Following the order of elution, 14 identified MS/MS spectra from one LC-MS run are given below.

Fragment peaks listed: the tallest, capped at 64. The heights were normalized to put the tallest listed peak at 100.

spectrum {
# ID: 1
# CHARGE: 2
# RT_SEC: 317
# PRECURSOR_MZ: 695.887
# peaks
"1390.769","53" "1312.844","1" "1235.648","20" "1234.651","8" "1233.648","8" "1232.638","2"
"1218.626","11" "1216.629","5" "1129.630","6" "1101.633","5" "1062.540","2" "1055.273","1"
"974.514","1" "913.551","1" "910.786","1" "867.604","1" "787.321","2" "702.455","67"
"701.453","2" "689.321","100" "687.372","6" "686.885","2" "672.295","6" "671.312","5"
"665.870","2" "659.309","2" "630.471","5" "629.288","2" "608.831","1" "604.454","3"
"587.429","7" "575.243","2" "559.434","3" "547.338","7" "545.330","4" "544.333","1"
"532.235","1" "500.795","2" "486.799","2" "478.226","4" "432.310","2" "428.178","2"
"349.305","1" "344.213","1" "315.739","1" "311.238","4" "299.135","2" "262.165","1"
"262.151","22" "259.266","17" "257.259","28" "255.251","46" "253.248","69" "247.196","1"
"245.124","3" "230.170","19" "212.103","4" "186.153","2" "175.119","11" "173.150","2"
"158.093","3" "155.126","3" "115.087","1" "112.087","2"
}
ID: (+229.16)-K(+229.16)DPNSESR (prob. 99%)
Matched intensity: 56%; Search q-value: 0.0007
Assignments:
| m/z | ion |
|---|---|
| 689.321 | y6 |
| 702.455 | b2 |
| 1390.769 | prec |
| 262.151 | y2 |
| 230.170 | cleaved tag |
| 175.119 | y1 |
| 587.429 | b1 |
| 1129.630 | b6 |
| 672.295 | y6-NH3 |
| 687.372 | prec-NH3(2+) |
| 671.312 | y6-H2O |
| 1101.633 | a6 |
| 478.226 | y4 |
| 212.103 | internal PN |
| 559.434 | a1 |
| 158.093 | y1-NH3 |
| 245.124 | y2-NH3 |
| 500.795 | b5(2+) |
| 299.135 | internal PNS |
| 428.178 | internal PNSE |
| 112.087 | imm(R-NH3) |
| 575.243 | y5-NH3 |
| 686.885 | prec-H2O(2+) |
| 787.321 | y7-NH3 |
| 913.551 | b4 |
| 608.831 | b7(2+) |

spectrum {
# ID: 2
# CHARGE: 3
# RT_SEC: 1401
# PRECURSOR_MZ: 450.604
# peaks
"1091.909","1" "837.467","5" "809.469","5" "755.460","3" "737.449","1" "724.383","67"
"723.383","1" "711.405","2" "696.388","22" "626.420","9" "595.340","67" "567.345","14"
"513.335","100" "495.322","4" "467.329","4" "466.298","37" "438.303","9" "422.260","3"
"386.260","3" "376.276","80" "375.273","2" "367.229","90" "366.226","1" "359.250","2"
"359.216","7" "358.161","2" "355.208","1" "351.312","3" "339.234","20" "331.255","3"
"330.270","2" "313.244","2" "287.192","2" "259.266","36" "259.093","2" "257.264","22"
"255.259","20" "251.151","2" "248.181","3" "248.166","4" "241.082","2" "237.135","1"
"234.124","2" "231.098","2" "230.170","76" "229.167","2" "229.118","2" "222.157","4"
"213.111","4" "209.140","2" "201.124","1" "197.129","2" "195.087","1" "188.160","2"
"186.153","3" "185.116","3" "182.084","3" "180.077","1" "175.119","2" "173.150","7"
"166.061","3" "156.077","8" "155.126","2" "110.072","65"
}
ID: (+229.16)-HVEEIHK(+229.16) (prob. 99%)
Matched intensity: 80%; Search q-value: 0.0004; Protein match: Late embryogenesis abundant protein ECP63-like domain-containing protein (KIW84_062107, A0A9D5A5D8)
Assignments:
| m/z | ion |
|---|---|
| 513.335 | y2 |
| 367.229 | b1 |
| 376.276 | y1 |
| 230.170 | cleaved tag |
| 595.340 | b3 |
| 724.383 | b4 |
| 110.072 | imm(H) |
| 466.298 | b2 |
| 696.388 | a4 |
| 339.234 | a1 |
| 567.345 | a3 |
| 626.420 | y3 |
| 438.303 | a2 |
| 837.467 | b5 |
| 809.469 | a5 |
| 495.322 | y2-H2O |
| 755.460 | y4 |
| 229.118 | internal VE |
| 359.250 | y1-NH3 |
| 241.082 | internal EE-H2O |
| 259.093 | internal EE |
| 251.151 | internal IH |
| 231.098 | internal EE-CO |
| 358.161 | internal VEE |
| 737.449 | y4-H2O |
| 201.124 | internal VE-CO |

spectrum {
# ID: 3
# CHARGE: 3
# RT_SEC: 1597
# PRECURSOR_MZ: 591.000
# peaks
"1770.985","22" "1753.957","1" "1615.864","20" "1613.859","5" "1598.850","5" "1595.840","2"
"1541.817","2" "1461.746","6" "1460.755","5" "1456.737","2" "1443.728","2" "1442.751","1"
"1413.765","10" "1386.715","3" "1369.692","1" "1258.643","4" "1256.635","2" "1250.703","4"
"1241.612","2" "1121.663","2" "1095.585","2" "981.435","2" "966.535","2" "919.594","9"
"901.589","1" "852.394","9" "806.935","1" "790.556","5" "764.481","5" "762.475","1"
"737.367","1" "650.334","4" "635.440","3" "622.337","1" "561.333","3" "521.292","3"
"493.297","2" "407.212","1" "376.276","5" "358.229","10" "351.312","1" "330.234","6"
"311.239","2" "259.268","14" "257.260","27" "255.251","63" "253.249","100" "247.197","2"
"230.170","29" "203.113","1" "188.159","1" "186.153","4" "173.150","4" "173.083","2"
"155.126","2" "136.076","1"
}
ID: (+229.16)-QYESDEGK(+229.16)K(+229.16) (prob. 99%)
Matched intensity: 30%; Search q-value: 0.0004; Protein match: 60S ribosomal protein L3 (KIW84_065169, A0A9D4WFY5)
Assignments:
| m/z | ion |
|---|---|
| 230.170 | cleaved tag |
| 1770.985 | prec |
| 358.229 | b1 |
| 1413.765 | y8 |
| 852.394 | b5 |
| 919.594 | y4 |
| 330.234 | a1 |
| 376.276 | y1 |
| 790.556 | y3 |
| 1250.703 | y7 |
| 650.334 | b3 |
| 521.292 | b2 |
| 561.333 | y6(2+) |
| 493.297 | a2 |
| 981.435 | b6 |
| 1121.663 | y6 |
| 622.337 | a3 |
| 136.076 | imm(Y) |
| 901.589 | y4-H2O |
| 737.367 | b4 |

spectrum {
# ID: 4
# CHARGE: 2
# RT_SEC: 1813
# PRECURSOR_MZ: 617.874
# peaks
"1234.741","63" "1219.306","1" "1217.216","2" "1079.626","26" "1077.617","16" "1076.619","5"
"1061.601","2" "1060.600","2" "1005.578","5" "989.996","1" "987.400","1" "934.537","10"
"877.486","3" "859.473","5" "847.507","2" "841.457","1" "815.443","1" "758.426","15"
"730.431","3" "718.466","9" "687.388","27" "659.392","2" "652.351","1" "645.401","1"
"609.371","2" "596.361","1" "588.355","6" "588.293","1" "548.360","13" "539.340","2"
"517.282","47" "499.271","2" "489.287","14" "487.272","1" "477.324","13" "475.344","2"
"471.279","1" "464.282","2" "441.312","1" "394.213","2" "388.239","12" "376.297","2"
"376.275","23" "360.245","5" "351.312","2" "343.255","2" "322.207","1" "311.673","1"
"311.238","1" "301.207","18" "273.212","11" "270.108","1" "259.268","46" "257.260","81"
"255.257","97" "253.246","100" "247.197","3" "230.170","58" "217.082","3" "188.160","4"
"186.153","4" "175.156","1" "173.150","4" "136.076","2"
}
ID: (+229.16)-ASEVAATK(+229.16) (prob. 99%)
Matched intensity: 44%; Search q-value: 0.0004; Protein match: Probable UDP-arabinopyranose mutase 1 (UPTG, O04300)
Assignments:
| m/z | ion |
|---|---|
| 1234.741 | prec |
| 230.170 | cleaved tag |
| 517.282 | b3 |
| 687.388 | b5 |
| 376.275 | y1 |
| 301.207 | b1 |
| 758.426 | b6 |
| 489.287 | a3 |
| 548.360 | y3 |
| 477.324 | y2 |
| 388.239 | b2 |
| 273.212 | a1 |
| 934.537 | y7 |
| 718.466 | y5 |
| 859.473 | b7 |
| 360.245 | a2 |
| 730.431 | a6 |
| 659.392 | a5 |
| 847.507 | y6 |
| 499.271 | b3-H2O |
| 841.457 | b7-H2O |

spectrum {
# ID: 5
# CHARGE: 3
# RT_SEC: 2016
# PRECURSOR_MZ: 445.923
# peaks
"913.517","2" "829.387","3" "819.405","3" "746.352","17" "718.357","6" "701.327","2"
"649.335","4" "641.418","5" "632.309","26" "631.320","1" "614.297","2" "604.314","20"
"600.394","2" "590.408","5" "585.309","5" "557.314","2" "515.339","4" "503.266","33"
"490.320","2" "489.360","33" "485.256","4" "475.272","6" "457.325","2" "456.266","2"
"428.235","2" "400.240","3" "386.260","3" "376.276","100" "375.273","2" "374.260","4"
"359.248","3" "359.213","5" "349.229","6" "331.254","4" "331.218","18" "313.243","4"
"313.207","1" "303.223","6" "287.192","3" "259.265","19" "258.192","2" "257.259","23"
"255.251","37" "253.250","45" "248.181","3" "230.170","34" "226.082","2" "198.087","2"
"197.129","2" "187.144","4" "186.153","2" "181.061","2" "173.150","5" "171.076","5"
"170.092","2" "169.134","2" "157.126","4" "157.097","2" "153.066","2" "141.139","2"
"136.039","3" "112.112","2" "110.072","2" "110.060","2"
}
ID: (+229.16)-TDGENTLK(+229.16) (prob. 99%)
Matched intensity: 57%; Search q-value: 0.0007
Assignments:
| m/z | ion |
|---|---|
| 376.276 | y1 |
| 230.170 | cleaved tag |
| 489.360 | y2 |
| 503.266 | b3 |
| 632.309 | b4 |
| 604.314 | a4 |
| 331.218 | b1 |
| 746.352 | b5 |
| 718.357 | a5 |
| 475.272 | a3 |
| 303.223 | a1 |
| 590.408 | y3 |
| 485.256 | b3-H2O |
| 829.387 | b6-H2O |
| 287.192 | y3-NH3(2+) |
| 359.248 | y1-NH3 |
| 428.235 | b2-H2O |
| 614.297 | b4-H2O |

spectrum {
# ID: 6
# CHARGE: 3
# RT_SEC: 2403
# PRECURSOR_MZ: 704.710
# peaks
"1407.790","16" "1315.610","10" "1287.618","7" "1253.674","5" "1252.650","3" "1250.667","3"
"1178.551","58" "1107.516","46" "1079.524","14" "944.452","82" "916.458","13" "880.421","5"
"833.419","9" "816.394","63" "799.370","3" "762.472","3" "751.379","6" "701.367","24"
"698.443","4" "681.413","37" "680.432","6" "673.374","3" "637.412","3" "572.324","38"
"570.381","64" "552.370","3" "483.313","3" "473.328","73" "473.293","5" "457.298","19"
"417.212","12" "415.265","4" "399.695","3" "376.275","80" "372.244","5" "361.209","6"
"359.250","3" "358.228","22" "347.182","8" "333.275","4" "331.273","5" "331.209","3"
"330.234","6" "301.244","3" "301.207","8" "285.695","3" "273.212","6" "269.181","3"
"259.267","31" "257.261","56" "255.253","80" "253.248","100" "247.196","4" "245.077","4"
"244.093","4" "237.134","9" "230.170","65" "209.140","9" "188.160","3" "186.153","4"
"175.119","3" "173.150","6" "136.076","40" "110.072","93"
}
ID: (+229.16)-QVDEDQYAHVQPPK(+229.16) (prob. 99%)
Matched intensity: 68%; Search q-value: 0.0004; Protein match: RRM domain-containing protein (KIW84_024009, A0A9D4YEH8)
Assignments:
| m/z | ion |
|---|---|
| 110.072 | imm(H) |
| 944.452 | b6 |
| 376.275 | y1 |
| 473.328 | y2 |
| 230.170 | cleaved tag |
| 570.381 | y3 |
| 816.394 | b5 |
| 1178.551 | b8 |
| 1107.516 | b7 |
| 136.076 | imm(Y) |
| 572.324 | b3 |
| 681.413 | y4-NH3 |
| 701.367 | b4 |
| 358.228 | b1 |
| 457.298 | b2 |
| 1079.524 | a7 |
| 916.458 | a6 |
| 1315.610 | b9 |
| 209.140 | internal HV-CO |
| 237.134 | internal HV |
| 1287.618 | a9 |
| 680.432 | y4-H2O |
| 330.234 | a1 |
| 244.093 | internal DQ |
| 245.077 | internal DE |
| 698.443 | y4 |
| 552.370 | y3-H2O |
| 285.695 | y3(2+) |
| 799.370 | b5-NH3 |
| 673.374 | a4 |
| 359.250 | y1-NH3 |

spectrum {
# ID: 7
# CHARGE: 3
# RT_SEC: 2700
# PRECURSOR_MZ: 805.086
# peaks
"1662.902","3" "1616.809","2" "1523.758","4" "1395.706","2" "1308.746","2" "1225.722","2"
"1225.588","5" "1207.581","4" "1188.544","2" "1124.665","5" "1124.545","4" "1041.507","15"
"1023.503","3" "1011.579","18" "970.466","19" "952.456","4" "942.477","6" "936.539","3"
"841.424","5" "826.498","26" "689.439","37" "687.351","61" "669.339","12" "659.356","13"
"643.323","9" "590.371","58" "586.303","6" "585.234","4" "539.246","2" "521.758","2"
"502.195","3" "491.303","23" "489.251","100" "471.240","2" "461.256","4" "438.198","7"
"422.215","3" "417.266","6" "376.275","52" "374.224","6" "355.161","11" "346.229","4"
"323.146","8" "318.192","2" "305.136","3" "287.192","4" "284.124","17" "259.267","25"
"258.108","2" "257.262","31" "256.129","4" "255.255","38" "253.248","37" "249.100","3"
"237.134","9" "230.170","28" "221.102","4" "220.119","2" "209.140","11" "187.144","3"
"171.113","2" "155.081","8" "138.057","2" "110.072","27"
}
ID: (+229.16)-GSDPTPGEAM(+15.99)TIGQHVVDK(+229.16) (prob. 99%)
Matched intensity: 77%; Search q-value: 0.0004; Protein match: Oil body-associated protein 2A (KIW84_015179, A0A9D5BQ22)
Assignments:
| m/z | ion |
|---|---|
| 489.251 | b3 |
| 687.351 | b5 |
| 590.371 | y3 |
| 376.275 | y1 |
| 689.439 | y4 |
| 230.170 | cleaved tag |
| 110.072 | imm(H) |
| 826.498 | y5 |
| 491.303 | y2 |
| 970.466 | b8 |
| 1011.579 | y7 |
| 284.124 | internal PGE |
| 1041.507 | b9 |
| 659.356 | a5 |
| 669.339 | b5-H2O |
| 355.161 | internal PGEA |
| 209.140 | internal HV-CO |
| 237.134 | internal HV |
| 323.146 | internal GQH |
| 155.081 | internal PG |
| 586.303 | b4 |
| 374.224 | b2 |
| 942.477 | a8 |
| 841.424 | b7 |
| 1124.665 | y8 |
| 1225.588 | b11-CH4SO |
| 287.192 | b1 |
| 256.129 | internal TPG |
| 1124.545 | b10-CH4SO |
| 346.229 | a2 |
| 461.256 | a3 |
| 952.456 | b8-H2O |
| 1523.758 | b14-CH4SO |
| 422.215 | internal GQHV |
| 1023.503 | b9-H2O |
| 936.539 | y6-H2O |
| 1662.902 | y14-CH4SO |
| 502.195 | internal PGEAM(+15.99) |
| 1308.746 | y10-CH4SO |
| 258.108 | internal GEA |
| 1188.544 | b10 |
| 171.113 | internal IG |
| 471.240 | b3-H2O |

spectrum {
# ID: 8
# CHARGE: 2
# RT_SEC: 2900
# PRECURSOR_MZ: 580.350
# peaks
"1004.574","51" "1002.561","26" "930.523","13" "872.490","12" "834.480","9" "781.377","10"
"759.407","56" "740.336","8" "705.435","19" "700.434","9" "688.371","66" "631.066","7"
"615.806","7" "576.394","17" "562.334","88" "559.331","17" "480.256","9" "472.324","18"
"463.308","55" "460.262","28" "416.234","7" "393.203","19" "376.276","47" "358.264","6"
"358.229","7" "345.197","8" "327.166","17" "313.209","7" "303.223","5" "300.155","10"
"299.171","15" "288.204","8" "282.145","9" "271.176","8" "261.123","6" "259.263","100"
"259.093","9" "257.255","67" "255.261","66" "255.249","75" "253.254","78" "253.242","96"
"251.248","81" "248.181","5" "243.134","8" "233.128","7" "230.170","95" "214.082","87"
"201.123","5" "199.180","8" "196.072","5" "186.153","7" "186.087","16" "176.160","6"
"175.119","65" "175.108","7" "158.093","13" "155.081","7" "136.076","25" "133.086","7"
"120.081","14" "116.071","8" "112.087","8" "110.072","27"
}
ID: (+229.16)-TEVEALIR (prob. 99%)
Matched intensity: 24%; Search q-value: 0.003
Assignments:
| m/z | ion |
|---|---|
| 230.170 | cleaved tag |
| 688.371 | b4 |
| 175.119 | y1 |
| 759.407 | b5 |
| 460.262 | b2 |
| 472.324 | y4 |
| 559.331 | b3 |
| 158.093 | y1-NH3 |
| 872.490 | b6 |
| 700.434 | y6 |
| 271.176 | y2-NH3 |
| 112.087 | imm(R-NH3) |
| 288.204 | y2 |
| 303.223 | a1 |

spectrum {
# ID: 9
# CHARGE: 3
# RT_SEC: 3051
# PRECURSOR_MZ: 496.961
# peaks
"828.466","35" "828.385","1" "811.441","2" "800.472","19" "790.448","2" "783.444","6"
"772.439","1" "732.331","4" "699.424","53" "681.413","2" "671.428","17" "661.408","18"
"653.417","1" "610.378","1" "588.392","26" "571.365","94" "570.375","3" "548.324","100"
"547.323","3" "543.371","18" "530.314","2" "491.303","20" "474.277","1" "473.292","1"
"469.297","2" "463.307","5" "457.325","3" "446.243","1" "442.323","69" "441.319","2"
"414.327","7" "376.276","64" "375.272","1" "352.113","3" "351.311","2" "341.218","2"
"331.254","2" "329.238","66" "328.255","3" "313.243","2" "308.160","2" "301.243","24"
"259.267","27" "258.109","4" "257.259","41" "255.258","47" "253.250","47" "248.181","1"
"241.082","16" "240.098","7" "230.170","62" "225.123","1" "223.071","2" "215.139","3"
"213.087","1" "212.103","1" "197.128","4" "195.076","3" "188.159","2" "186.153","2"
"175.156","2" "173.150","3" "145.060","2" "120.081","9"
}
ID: (+229.16)-VLEQELGDK(+229.16) (prob. 99%)
Matched intensity: 70%; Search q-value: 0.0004; Protein match: Glutathione S-transferase (KIW84_010133, A0A9D4YMK6)
Assignments:
| m/z | ion |
|---|---|
| 548.324 | y3 |
| 571.365 | b3 |
| 442.323 | b2 |
| 329.238 | b1 |
| 376.276 | y1 |
| 230.170 | cleaved tag |
| 699.424 | b4 |
| 828.466 | b5 |
| 301.243 | a1 |
| 491.303 | y2 |
| 800.472 | a5 |
| 661.408 | y4 |
| 543.371 | a3 |
| 671.428 | a4 |
| 414.327 | a2 |
| 240.098 | internal EQ-H2O |
| 258.109 | internal EQ |
| 530.314 | y3-H2O |
| 790.448 | y5 |
| 681.413 | b4-H2O |
| 811.441 | b5-NH3 |
| 772.439 | y5-H2O |
| 474.277 | y2-NH3 |
| 473.292 | y2-H2O |

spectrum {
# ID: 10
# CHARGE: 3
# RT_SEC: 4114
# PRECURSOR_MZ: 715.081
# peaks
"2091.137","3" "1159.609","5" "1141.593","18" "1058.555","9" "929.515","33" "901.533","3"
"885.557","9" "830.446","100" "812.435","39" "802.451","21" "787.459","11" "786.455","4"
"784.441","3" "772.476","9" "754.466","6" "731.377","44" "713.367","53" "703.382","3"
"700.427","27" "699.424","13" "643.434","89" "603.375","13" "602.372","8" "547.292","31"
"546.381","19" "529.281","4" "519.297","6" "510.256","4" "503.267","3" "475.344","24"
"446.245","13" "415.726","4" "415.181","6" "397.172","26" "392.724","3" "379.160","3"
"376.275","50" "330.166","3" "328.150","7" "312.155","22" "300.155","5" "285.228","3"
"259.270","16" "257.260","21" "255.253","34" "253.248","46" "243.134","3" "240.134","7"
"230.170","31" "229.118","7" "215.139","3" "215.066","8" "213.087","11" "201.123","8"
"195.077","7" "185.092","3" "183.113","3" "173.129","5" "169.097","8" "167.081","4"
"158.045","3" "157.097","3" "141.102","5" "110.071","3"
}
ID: (+229.16)-SETPSVVETVLEPAVK(+229.16) (prob. 99%)
Matched intensity: 71%; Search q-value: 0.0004; Protein match: AAA+ ATPase domain-containing protein (KIW84_070795, A0A9D4VH48)
Assignments:
| m/z | ion |
|---|---|
| 830.446 | b6 |
| 643.434 | y4 |
| 713.367 | b5-H2O |
| 376.275 | y1 |
| 731.377 | b5 |
| 812.435 | b6-H2O |
| 929.515 | b7 |
| 547.292 | b3 |
| 230.170 | cleaved tag |
| 475.344 | y2 |
| 312.155 | internal VET-H2O |
| 802.451 | a6 |
| 546.381 | y3 |
| 1141.593 | b9-H2O |
| 446.245 | b2 |
| 772.476 | y5 |
| 1058.555 | b8 |
| 885.557 | y6 |
| 169.097 | internal PA |
| 201.123 | internal TV |
| 328.150 | internal ETP |
| 229.118 | internal VE |
| 754.466 | y5-H2O |
| 519.297 | a3 |
| 415.181 | internal ETPS |
| 141.102 | internal PA-CO |
| 1159.609 | b9 |
| 173.129 | internal TV-CO |
| 529.281 | b3-H2O |
| 167.081 | internal PS-H2O |
| 185.092 | internal PS |
| 243.134 | internal LE |
| 703.382 | a5 |
| 330.166 | internal VET |
| 157.097 | internal PS-CO |
| 183.113 | internal TV-H2O |
| 215.139 | internal LE-CO |

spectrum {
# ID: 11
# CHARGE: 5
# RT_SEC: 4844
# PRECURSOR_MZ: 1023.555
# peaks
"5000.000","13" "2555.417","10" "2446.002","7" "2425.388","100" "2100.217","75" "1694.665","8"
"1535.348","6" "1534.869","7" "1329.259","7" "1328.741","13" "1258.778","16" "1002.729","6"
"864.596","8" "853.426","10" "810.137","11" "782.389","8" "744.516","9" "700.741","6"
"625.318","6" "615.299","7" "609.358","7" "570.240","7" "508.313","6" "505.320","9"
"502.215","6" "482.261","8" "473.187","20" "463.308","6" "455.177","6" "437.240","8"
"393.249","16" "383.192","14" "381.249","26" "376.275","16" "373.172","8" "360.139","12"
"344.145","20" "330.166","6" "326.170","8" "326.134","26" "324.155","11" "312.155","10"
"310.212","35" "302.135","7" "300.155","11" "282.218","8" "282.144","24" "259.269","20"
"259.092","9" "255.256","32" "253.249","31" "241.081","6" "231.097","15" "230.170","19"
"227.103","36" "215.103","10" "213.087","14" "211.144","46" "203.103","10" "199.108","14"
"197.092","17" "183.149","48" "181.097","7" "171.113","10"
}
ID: (+42.01)-ATEEPIVAVETVPEPIVTEPTTITEPEVPEK(+229.16)EEPK(+229.16)AEVEK(+229.16) (prob. 90%)
Matched intensity: 51%; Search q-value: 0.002; Protein match: Histone H1 (P08283)
Assignments:
| m/z | ion |
|---|---|
| 2425.388 | y15 |
| 2100.217 | y12 |
| 310.212 | internal PIV |
| 381.249 | internal PIVA |
| 326.134 | b3-H2O |
| 282.144 | internal AVE-H2O |
| 344.145 | b3 |
| 473.187 | b4 |
| 230.170 | cleaved tag |
| 197.092 | b2-H2O |
| 1258.778 | y7 |
| 376.275 | y1 |
| 360.139 | internal TEE |
| 324.155 | internal PEP |
| 300.155 | internal AVE |
| 312.155 | internal VET-H2O |
| 215.103 | b2 |
| 853.426 | b8 |
| 505.320 | y2 |
| 437.240 | internal PEPI |
| 326.170 | internal VPE |
| 782.389 | b7 |
| 570.240 | b5 |
| 609.358 | internal PIVAVE |
| 455.177 | b4-H2O |
| 700.741 | y12(3+) |
| 330.166 | internal VET |

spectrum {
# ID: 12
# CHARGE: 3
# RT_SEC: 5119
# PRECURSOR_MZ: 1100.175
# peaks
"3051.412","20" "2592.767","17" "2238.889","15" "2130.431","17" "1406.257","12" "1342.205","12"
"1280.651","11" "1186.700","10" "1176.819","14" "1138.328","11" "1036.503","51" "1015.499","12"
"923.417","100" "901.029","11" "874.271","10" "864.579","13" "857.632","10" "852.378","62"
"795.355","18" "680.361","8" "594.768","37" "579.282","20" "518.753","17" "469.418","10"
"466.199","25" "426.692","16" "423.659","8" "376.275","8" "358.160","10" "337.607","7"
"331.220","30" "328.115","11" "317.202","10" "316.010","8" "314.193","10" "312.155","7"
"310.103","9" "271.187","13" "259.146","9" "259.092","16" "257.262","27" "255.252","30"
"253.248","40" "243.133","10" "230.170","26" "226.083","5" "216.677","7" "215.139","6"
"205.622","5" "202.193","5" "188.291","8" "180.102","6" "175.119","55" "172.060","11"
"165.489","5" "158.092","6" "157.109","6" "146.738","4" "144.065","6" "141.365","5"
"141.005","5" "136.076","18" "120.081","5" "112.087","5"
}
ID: [+229.1629]-SC[+45.9877]ISEGAIIEDTLLM[+15.9949]GADYYETDADRR (prob. 90%)
Assignments:
| m/z | ion |
|---|---|
| 923.417 | b7 |
| 852.378 | b6 |
| 175.119 | y1 |
| 1036.503 | b8 |
| 594.768 | y9(2+) |
| 331.220 | y2 |
| 230.170 | cleaved tag |
| 466.199 | b2 |
| 579.282 | b3 |
| 795.355 | b5 |
| 136.076 | imm(Y) |
| 317.202 | b1 |
| 243.133 | internal IE |
| 358.160 | internal IED |
| 314.193 | y2-NH3 |
| 259.146 | y4(2+) |
| 215.139 | internal TL |
| 157.109 | y1-H2O |
| 158.092 | y1-NH3 |
| 112.087 | imm(R-NH3) |

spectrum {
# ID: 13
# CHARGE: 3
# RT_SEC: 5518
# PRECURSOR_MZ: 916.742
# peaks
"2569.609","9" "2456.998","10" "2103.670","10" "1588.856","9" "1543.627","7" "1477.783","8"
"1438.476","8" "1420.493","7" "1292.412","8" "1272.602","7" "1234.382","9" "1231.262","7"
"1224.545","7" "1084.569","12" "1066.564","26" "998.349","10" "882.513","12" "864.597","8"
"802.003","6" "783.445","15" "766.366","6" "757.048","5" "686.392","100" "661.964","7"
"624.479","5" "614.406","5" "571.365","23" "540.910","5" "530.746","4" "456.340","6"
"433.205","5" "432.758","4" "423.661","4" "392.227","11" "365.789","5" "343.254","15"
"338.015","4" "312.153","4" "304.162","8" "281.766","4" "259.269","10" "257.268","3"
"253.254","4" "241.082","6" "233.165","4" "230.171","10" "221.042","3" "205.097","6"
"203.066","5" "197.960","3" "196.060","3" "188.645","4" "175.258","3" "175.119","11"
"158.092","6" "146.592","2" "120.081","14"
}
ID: [+229.1629]-LLDDPVDSIIFGC[+45.9877]SSC[+45.9877]AEEEER (prob. 90%)
Protein match: Cupin type-1 domain-containing protein (KIW84_024656, A0A9D5BCZ9)
Assignments:
| m/z | ion |
|---|---|
| 686.392 | b4 |
| 1066.564 | b8-H2O |
| 571.365 | b3 |
| 783.445 | b5 |
| 343.254 | b1 |
| 120.081 | imm(F) |
| 1084.569 | b8 |
| 882.513 | b6 |
| 175.119 | y1 |
| 998.349 | y8 |
| 230.171 | cleaved tag |
| 1234.382 | y10 |
| 1438.476 | y12 |
| 304.162 | y2 |
| 456.340 | b2 |
| 205.097 | internal FG |
| 158.092 | y1-NH3 |
| 203.066 | internal DS |
| 433.205 | y3 |
| 312.153 | internal DPV |
| 221.042 | internal C[+45.9877]A |

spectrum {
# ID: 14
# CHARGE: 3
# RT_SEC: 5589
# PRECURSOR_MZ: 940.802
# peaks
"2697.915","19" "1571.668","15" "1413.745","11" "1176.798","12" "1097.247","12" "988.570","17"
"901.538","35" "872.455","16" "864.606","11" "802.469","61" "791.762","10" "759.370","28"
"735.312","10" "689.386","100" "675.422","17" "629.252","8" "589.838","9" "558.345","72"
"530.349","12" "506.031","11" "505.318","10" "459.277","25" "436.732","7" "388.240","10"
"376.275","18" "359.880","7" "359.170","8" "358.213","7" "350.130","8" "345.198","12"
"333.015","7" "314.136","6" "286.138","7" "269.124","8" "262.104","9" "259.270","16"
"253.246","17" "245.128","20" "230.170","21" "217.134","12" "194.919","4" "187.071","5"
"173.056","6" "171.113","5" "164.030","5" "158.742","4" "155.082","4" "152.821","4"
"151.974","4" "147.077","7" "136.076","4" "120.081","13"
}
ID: (+229.16)-GTAVMLVSPTDGTDEIANPFIEADGA (prob. 90%)
Matched intensity: 58%; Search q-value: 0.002; Protein match: Sm-like protein lsm7 (KIW84_044960, A0A9D5AR30)
Assignments:
| m/z | ion |
|---|---|
| 689.386 | b5 |
| 558.345 | b4 |
| 802.469 | b6 |
| 901.538 | b7 |
| 459.277 | b3 |
| 230.170 | cleaved tag |
| 245.128 | internal PF |
| 988.570 | b8 |
| 120.081 | imm(F) |
| 530.349 | a4 |
| 217.134 | internal PF-CO |
| 388.240 | b2 |
| 262.104 | y3 |
| 359.170 | internal NPF |
| 286.138 | internal SPT |
| 147.077 | y2 |
| 358.213 | internal PFI |
| 173.056 | internal DG |
| 314.136 | internal PTD |
| 171.113 | internal AV |
| 187.071 | internal AD |

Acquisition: Species of origin: Lathyrus oleraceus subsp. oleraceus. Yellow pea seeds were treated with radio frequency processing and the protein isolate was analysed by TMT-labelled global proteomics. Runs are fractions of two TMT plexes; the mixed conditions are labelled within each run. The sample: material: seed protein isolate. The sample was digested using trypsin. The measurements were made on Q Exactive.